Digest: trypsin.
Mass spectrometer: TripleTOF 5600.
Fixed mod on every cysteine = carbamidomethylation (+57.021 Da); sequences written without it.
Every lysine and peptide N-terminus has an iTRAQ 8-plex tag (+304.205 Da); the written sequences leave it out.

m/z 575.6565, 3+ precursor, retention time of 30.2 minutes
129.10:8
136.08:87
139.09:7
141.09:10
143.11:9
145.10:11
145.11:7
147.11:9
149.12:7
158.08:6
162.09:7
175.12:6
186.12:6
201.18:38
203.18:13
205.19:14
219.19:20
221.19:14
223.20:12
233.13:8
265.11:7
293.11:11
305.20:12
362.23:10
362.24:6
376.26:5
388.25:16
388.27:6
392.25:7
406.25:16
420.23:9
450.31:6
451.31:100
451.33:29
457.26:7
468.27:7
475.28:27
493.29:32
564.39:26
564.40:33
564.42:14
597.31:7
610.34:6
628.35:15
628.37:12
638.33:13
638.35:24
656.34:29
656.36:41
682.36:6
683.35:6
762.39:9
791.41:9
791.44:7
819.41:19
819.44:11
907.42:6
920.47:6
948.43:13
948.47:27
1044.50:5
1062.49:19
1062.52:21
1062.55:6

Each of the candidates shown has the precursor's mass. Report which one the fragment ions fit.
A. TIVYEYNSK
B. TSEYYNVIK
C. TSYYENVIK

(C)

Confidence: 0.99
Ion assignments: 451.31 -> y1, 564.40 -> y2, 406.25 -> b1, 493.29 -> b2, 656.36 -> b3, 819.41 -> b4, 948.47 -> b5, 1062.49 -> b6, 475.28 -> b2-H2O, 638.35 -> b3-H2O, 1044.50 -> b6-H2O, 628.35 -> a3, 136.08 -> immonium Y